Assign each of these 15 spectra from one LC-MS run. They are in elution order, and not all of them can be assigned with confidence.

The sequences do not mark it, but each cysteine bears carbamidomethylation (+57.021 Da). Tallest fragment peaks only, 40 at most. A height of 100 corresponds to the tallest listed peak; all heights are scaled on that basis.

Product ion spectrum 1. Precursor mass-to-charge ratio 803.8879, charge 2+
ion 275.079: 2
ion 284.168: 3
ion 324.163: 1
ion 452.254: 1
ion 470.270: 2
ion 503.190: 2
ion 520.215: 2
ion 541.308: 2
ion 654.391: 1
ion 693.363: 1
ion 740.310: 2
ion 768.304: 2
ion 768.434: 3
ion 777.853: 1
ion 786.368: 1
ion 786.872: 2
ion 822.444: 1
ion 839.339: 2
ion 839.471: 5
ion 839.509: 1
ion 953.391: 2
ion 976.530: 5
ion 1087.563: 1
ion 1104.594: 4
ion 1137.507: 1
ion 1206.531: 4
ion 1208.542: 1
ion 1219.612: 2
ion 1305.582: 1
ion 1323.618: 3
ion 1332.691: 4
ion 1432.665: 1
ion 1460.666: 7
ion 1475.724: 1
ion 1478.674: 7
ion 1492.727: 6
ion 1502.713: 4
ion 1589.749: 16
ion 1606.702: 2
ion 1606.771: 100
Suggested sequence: NCIDQHANLASVHK (near certain)
Assigned peaks: 1606.771: parent, 1460.666: b13, 1492.727: y13, 976.530: y9, 839.471: y8, 1332.691: y12, 1206.531: b11-18, 1104.594: y10, 1323.618: b12, 768.434: y7, 284.168: y2, 740.310: a6, 953.391: b8, 503.190: b4, 470.270: y4, 839.339: b7, 768.304: b6, 1219.612: y11, 275.079: b2, 541.308: y5, 1432.665: a13, 654.391: y6, 822.444: y8-17, 1137.507: b10, 324.163: internal-SVH, 1087.563: y10-17

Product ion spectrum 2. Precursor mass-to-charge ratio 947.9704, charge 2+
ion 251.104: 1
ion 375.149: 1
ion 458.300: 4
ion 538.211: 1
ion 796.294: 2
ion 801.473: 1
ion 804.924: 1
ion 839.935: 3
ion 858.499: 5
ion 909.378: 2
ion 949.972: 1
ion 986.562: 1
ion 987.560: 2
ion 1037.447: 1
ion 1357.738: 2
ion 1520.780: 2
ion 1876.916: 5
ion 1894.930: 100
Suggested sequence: TDASYEEIQGSQKPTLK (near certain)
Assigned peaks: 1894.930: parent, 858.499: y8, 458.300: y4, 839.935: y15(2+), 1520.780: y13, 796.294: b7, 909.378: b8, 1357.738: y12, 538.211: b5, 986.562: y9, 801.473: y7, 1037.447: b9, 375.149: b4

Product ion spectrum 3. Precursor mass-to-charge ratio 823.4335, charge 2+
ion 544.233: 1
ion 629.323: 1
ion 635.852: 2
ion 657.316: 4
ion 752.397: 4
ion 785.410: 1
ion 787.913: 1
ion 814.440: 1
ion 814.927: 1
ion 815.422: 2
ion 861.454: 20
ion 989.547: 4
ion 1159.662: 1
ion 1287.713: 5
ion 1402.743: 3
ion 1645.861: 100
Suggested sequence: AATDQGLKPSQVQFR (near certain)
Assigned peaks: 1645.861: parent, 861.454: y7, 1287.713: y11, 752.397: y13(2+), 989.547: y8, 657.316: b7, 1402.743: y12, 544.233: b6, 629.323: a7, 1159.662: y10, 785.410: b8, 787.913: y14(2+)

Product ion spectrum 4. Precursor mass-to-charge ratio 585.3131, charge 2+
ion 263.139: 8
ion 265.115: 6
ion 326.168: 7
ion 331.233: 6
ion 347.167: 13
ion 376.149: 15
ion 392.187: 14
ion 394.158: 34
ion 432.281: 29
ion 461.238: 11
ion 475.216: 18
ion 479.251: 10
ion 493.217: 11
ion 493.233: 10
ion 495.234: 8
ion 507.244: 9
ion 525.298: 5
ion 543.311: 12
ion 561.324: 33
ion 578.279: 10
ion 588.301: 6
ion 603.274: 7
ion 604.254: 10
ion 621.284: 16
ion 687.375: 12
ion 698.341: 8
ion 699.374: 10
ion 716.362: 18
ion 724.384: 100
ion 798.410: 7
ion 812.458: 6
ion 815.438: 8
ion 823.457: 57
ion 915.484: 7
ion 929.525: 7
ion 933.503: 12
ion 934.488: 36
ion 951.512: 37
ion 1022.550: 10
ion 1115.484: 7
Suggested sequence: FAQVYETIAK (near certain)
Assigned peaks: 724.384: y6, 823.457: y7, 951.512: y8, 934.488: y8-17, 394.158: internal-YET, 561.324: y5, 432.281: y4, 376.149: internal-YET-18, 347.167: b3, 543.311: y5-18, 933.503: y8-18, 1022.550: y9, 507.244: internal-YETI, 263.139: internal-VY, 331.233: y3

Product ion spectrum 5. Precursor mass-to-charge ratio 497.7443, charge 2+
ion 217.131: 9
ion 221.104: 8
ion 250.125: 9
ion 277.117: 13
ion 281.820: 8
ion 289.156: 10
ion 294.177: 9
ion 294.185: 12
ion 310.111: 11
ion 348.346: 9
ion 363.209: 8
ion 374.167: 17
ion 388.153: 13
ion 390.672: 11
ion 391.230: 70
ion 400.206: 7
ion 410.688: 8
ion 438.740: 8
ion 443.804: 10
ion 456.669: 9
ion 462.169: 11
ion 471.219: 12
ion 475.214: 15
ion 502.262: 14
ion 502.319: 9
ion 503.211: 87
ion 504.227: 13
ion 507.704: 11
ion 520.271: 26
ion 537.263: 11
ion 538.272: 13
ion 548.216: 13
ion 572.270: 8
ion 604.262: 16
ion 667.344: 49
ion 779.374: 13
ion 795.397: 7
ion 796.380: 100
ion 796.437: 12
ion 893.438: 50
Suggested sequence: TPEFEPFK (near certain)
Assigned peaks: 796.380: y6, 503.211: internal-PEFE, 391.230: y3, 893.438: y7, 667.344: y5, 520.271: y4, 374.167: internal-PEF, 604.262: b5, 475.214: b4, 502.262: y4-18, 277.117: internal-EF, 779.374: y6-17, 294.185: y2

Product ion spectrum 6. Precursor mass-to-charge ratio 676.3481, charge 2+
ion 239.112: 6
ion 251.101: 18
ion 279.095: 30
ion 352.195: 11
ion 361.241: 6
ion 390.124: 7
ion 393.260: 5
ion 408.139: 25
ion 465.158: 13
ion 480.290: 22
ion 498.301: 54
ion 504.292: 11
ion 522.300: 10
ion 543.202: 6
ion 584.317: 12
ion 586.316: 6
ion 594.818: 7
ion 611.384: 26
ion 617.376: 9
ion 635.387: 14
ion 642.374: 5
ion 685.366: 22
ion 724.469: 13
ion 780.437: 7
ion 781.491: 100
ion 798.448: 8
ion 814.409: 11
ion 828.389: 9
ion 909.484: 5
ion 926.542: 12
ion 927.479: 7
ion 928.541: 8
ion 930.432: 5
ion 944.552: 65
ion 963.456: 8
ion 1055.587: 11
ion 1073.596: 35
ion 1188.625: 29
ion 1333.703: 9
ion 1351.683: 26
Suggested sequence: YDEYGLIHTIK (near certain)
Assigned peaks: 781.491: y7, 944.552: y8, 498.301: y4, 1073.596: y9, 279.095: b2, 1188.625: y10, 611.384: y5, 1351.683: parent, 408.139: b3, 480.290: y4-18, 251.101: a2, 724.469: y6, 465.158: internal-DEYG, 926.542: y8-18, 352.195: internal-IHT, 1055.587: y9-18, 390.124: b3-18, 594.818: y10(2+), 239.112: internal-HT, 361.241: y3

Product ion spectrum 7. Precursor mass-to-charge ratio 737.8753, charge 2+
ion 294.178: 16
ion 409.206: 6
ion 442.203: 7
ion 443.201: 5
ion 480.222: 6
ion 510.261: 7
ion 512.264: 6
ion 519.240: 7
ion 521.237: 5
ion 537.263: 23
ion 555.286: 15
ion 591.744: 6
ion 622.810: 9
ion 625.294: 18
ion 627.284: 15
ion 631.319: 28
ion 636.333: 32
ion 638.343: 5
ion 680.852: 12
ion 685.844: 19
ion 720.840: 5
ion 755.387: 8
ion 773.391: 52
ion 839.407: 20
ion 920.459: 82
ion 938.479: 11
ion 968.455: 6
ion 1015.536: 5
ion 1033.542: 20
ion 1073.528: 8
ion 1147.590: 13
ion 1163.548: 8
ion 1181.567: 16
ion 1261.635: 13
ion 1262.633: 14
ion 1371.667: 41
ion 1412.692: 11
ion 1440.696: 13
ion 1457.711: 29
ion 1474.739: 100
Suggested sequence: NVNNIFHVQDFK (near certain)
Assigned peaks: 1474.739: parent, 920.459: y7, 773.391: y6, 636.333: y5, 631.319: y10(2+), 537.263: y4, 1033.542: y8, 839.407: b7, 294.178: y2, 1181.567: b10, 555.286: b5, 1262.633: y10 isotope, 1147.590: y9, 1261.635: y10, 680.852: y11(2+), 938.479: b8, 622.810: y10-17(2+), 1163.548: b10-18, 755.387: y6-18, 442.203: b4, 480.222: internal-HVQD, 409.206: y3, 1015.536: y8-18

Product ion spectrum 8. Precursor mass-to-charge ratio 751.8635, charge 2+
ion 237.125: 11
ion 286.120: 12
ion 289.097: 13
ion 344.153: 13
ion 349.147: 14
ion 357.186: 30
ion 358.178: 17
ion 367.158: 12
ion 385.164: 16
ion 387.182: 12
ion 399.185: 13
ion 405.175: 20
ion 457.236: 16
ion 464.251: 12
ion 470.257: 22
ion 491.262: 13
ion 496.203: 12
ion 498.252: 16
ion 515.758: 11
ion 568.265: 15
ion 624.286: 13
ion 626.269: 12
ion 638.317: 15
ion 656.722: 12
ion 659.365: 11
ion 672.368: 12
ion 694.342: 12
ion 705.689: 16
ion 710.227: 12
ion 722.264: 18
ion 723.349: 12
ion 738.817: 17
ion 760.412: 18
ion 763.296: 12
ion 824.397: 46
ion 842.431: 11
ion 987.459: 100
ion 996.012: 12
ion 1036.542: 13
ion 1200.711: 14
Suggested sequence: ESSVIYTVCLGM(+15.99)K (very likely)
Assigned peaks: 987.459: y8, 824.397: y7, 498.252: b5-18, 624.286: y5, 1036.542: y9-64, 723.349: y6, 464.251: y4

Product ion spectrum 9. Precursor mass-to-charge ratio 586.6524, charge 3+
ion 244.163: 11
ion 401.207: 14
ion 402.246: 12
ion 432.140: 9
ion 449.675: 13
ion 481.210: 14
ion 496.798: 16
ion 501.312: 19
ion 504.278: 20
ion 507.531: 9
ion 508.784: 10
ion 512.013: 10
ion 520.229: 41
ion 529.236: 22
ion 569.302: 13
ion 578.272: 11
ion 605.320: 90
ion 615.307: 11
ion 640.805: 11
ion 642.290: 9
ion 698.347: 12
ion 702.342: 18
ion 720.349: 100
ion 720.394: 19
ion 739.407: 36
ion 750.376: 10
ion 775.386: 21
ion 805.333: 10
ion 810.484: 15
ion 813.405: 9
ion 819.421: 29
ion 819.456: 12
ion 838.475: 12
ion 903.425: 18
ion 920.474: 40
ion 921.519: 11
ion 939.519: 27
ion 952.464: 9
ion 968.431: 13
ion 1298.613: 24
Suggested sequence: GLERPVSVTVDTLTDR (very likely)
Assigned peaks: 720.349: y6, 605.320: y5, 920.474: y8, 739.407: b7, 819.421: y7, 939.519: b9, 504.278: y4, 702.342: y6-18, 903.425: y8-17, 810.484: a8, 401.207: y7-18(2+), 838.475: b8, 921.519: b9-18

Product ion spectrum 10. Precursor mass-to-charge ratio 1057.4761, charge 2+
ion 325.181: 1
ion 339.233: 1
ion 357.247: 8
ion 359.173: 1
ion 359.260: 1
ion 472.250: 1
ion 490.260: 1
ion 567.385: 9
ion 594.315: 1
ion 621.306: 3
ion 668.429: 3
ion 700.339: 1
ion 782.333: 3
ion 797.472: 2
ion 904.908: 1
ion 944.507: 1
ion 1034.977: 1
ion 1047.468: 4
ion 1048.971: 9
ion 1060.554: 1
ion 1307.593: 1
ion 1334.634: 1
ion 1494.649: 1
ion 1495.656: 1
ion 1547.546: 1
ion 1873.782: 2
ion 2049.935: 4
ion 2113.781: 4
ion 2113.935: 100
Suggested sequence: AGLTFMCNCDM(+15.99)ETPIPLK (very likely)
Assigned peaks: 2113.935: parent, 567.385: y5, 1048.971: parent-17(2+), 357.247: y3, 668.429: y6, 621.306: b6, 797.472: y7, 1547.546: b13, 325.181: b4-18, 472.250: b5-18, 490.260: b5, 944.507: y8

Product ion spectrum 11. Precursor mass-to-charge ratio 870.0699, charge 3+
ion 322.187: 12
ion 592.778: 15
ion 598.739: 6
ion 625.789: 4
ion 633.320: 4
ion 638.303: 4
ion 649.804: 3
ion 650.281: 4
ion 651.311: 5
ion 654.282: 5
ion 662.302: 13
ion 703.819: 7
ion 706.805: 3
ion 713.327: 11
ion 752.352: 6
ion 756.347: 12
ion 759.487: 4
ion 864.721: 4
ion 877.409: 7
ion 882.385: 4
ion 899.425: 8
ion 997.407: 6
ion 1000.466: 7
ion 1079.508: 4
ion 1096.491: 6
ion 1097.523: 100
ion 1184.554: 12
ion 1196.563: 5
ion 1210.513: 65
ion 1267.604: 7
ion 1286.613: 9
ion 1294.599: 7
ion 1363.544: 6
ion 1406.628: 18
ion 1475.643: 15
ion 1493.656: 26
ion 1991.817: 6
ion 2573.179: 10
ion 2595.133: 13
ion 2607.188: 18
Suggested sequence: MSDPSHNLNVDITSPTFTDVDFR (very likely)
Assigned peaks: 1097.523: y9, 1210.513: b11, 1493.656: b14-18, 1406.628: b13-18, 592.778: y10(2+), 662.302: b12(2+), 756.347: b14(2+), 322.187: y2, 1184.554: y10, 899.425: y7, 1267.604: y11-18, 1000.466: y8, 703.819: b13-18(2+), 752.352: y6, 651.311: y5, 882.385: b8, 1079.508: y9-18

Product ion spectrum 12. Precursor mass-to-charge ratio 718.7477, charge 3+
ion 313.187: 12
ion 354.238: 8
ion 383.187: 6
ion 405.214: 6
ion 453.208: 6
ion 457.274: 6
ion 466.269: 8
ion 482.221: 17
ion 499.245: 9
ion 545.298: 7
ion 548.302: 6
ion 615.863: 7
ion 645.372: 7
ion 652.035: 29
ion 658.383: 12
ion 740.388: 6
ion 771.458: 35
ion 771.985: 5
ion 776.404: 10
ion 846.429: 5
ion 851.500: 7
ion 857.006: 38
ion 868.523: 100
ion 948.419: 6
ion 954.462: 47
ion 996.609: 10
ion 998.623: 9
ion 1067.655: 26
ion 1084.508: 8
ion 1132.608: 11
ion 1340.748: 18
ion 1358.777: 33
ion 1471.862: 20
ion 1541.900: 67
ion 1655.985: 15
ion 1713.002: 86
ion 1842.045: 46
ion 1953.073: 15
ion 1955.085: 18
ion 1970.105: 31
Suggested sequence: ALQEGIALQYAKPLLAAEVR (near certain)
Assigned peaks: 868.523: y8, 1713.002: y16, 1842.045: y17, 857.006: y16(2+), 1358.777: y12, 1970.105: y18, 1067.655: y10, 1471.862: y13, 482.221: b5-17, 1655.985: y15, 1953.073: y18-17, 313.187: b3, 658.383: y6, 996.609: y9, 499.245: b5, 615.863: y11(2+), 545.298: y5, 851.500: y8-17, 405.214: internal-LQY

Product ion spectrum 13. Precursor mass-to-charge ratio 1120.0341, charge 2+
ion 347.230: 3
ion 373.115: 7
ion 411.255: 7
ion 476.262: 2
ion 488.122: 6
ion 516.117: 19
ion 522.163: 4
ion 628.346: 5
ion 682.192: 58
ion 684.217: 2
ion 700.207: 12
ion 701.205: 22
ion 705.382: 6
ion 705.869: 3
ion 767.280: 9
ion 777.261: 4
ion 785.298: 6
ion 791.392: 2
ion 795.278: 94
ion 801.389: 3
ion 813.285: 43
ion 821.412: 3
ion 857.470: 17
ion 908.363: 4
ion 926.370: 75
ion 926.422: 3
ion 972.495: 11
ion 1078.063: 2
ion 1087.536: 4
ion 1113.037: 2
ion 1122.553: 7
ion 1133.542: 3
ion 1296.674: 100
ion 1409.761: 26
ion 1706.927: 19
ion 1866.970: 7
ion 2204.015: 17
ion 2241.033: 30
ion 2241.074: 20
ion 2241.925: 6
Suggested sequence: CPDCPSLLPLNDPNGLETVK (very likely)
Assigned peaks: 1296.674: y12, 1409.761: y13, 1706.927: y16, 857.470: y8, 972.495: y9, 1866.970: y17, 373.115: b3, 705.382: y13(2+), 347.230: y3

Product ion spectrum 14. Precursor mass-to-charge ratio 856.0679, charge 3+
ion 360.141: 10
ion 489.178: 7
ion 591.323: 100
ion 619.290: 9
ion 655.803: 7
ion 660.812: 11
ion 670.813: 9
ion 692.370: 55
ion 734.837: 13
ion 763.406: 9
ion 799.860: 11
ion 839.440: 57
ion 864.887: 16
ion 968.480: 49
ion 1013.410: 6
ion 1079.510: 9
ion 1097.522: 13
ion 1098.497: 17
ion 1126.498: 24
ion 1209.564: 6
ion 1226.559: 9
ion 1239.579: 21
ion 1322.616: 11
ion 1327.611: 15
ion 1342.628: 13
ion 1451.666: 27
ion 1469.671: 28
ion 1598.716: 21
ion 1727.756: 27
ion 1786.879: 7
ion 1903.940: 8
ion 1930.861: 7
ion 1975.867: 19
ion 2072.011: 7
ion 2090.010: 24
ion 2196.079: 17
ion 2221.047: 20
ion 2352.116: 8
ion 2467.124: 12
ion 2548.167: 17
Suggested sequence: VDMMGEVHNLITEEEFTPGVYR (near certain)
Assigned peaks: 591.323: y5, 839.440: y7, 692.370: y6, 968.480: y8, 1469.671: b13, 1727.756: b15, 1451.666: b13-18, 2090.010: y18, 1126.498: b10, 1239.579: b11, 1598.716: b14, 2221.047: y19, 1975.867: b17, 1098.497: a10, 1327.611: y11, 1097.522: y9, 2467.124: y21, 1322.616: b12-18, 799.860: b14(2+), 360.141: internal-TEE, 670.813: b12(2+), 1226.559: y10, 1079.510: y9-18, 1903.940: y16, 489.178: internal-TEEE, 655.803: y11-17(2+), 2072.011: y18-18, 1786.879: y15-18, 1013.410: b9

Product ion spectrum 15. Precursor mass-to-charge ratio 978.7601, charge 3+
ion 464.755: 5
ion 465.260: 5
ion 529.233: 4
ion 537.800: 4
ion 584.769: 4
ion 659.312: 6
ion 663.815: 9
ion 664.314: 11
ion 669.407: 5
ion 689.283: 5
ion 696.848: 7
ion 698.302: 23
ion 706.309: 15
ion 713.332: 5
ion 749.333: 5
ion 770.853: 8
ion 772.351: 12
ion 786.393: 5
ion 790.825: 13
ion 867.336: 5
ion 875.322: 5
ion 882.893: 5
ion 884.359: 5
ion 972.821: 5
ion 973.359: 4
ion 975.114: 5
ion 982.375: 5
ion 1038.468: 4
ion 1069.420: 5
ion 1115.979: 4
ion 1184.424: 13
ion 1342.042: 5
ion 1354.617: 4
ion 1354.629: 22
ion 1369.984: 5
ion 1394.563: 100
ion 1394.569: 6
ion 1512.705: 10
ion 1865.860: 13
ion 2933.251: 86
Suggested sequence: FPLDSHAWVDWWPIDSDCSDAVCR (toss-up); alternatively FPLDSHAWVDWWPLDSDCSDAVCR (toss-up)
The sequence fits with Ile and with Leu.
Assigned peaks (best match): 1865.860: b15, 790.825: y13(2+), 1184.424: y10, 770.853: b12(2+), 1394.569: y12, 1069.420: y9, 689.283: y12-17(2+), 867.336: y7, 982.375: y8, 1354.617: b11, 584.769: b10(2+)

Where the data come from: Digest: trypsin. MS used: timsTOF Pro.